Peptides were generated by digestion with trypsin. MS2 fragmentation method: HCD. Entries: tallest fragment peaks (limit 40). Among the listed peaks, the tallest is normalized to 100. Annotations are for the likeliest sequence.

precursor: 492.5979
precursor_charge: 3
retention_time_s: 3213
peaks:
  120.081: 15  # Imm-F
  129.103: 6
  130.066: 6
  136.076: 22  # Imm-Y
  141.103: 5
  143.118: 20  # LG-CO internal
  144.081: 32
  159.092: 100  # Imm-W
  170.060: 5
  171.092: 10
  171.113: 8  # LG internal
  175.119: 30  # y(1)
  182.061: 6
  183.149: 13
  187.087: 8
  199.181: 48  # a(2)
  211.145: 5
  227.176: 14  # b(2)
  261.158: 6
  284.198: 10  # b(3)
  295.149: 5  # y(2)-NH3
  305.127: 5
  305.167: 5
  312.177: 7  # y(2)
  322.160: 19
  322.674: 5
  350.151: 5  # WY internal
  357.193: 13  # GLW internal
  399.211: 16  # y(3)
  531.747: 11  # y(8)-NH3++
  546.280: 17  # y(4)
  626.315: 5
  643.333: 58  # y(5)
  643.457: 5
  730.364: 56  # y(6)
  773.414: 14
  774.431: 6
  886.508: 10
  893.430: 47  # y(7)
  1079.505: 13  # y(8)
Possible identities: {"LLGLWYSPFSHR": "near certain"}
Monoisotopic mass: 1474.7721 Da
Precursor error: -0.2 ppm
Matched intensity: 75%
Cleavages seen: 10 of 11
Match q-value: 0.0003
Observed mass: 1474.772 Da
Stretches of unproven order: none